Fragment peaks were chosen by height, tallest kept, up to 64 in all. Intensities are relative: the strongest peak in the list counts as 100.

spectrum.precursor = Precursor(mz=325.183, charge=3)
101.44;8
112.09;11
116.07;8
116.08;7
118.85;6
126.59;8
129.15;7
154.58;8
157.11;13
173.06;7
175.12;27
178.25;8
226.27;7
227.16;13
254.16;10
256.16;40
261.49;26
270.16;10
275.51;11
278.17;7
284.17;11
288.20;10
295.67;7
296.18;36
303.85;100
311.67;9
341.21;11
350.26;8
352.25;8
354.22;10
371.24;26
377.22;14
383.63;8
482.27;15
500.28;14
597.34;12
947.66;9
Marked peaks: 112.09: R-NH3 immonium, 157.11: b2 2+, 175.12: y1, 270.16: b4 2+, 288.20: y2, 296.18: b2-NH3, 303.85: precursor-CH4SO 3+, 371.24: y3-CH4SO, 500.28: y4-CH4SO, 597.34: y5-CH4SO
Suggested sequence: RRPEM[+15.9949]LR (confidence 98%)
PTMs: oxidation on M5
Chemical formula: C39H72N16O11S
Calculated monoisotopic mass: 972.5287 Da
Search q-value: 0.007

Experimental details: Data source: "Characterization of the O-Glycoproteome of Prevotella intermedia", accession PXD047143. Sample from Prevotella intermedia ATCC 25611 = DSM 20706. Sample details: strain: ATCC 25611. Digestion: trypsin. Run on Orbitrap Fusion Lumos.